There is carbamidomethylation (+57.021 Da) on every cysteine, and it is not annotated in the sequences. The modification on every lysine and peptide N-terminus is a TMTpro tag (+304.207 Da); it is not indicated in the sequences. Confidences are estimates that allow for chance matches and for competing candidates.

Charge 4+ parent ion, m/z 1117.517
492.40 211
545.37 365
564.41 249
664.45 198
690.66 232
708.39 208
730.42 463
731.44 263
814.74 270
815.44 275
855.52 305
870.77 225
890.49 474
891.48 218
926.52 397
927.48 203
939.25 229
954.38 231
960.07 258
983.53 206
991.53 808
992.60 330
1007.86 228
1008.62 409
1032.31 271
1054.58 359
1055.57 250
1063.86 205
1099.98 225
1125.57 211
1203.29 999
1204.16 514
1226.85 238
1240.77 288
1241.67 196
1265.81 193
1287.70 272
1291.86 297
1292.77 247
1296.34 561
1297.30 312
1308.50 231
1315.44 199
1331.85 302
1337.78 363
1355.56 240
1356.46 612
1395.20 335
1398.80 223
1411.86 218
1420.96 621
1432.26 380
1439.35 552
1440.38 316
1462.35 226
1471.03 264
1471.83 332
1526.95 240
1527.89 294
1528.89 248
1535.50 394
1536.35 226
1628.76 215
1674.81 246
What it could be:
* STASGFAGAADSAETEQEENFWSQALEDLETCGQSGILR: 99%
Modified residues: only the fixed ones
Theoretical neutral mass: 4466.0417 Da
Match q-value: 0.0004
Protein: Glutamate receptor-interacting protein 1 (GRIP1, Q9Y3R0)
Protein positions: 870-908
Residues whose order the peaks leave open: S1-A3, S4-G5, E18-F21, S23-A25, L26-E30, G33-Q34, S35-R39
Assigned peaks:
ion	m/z
b8++	492.40
y5	545.37
b3	564.41
b12++	664.45
b5	708.39
y7	730.42
y7 13C	731.44
b6	855.52
y8	890.49
y8 13C	891.48
b7	926.52
b7 13C	927.48
y17++	939.25
b8	983.53
y9	991.53
y9 13C	992.60
y18++	1032.31
b9	1054.58
b9 13C	1055.57
b10	1125.57
b21++	1203.29
b11	1240.77
b11 13C	1241.67
y22++	1291.86
b22++	1296.34
y23++	1355.56
b13	1398.80
b25++	1439.35
y25++	1471.03
b14	1527.89
b14 13C	1528.89
y26++	1535.50
b15	1628.76

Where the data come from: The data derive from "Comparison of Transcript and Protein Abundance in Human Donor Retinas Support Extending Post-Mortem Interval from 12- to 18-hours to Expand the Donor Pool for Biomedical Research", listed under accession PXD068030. The biological material was derived from Homo sapiens. The study tested whether extending the post-mortem interval from 12 to 18 hours changes transcript and protein abundance in human donor retinas. Paired eyes from 7 donors were used: the right eye retina was preserved at 12 hours and the left eye at 18 hours. Proteins were measured by TMTpro 16-plex quantitative proteomics, with all samples in one multiplex split into high-pH fractions. Conditions of this sample: material: retina (macular punch inferior to fovea); mixed in multiplex: post-mortem interval 12 h and 18 h, 7 donors; fraction: high pH fraction 22% acetonitrile. The peptides come from proteins digested with trypsin. Instrument = Orbitrap Eclipse; fragmentation = CID. Expect fragment mass errors of up to 0.5 m/z.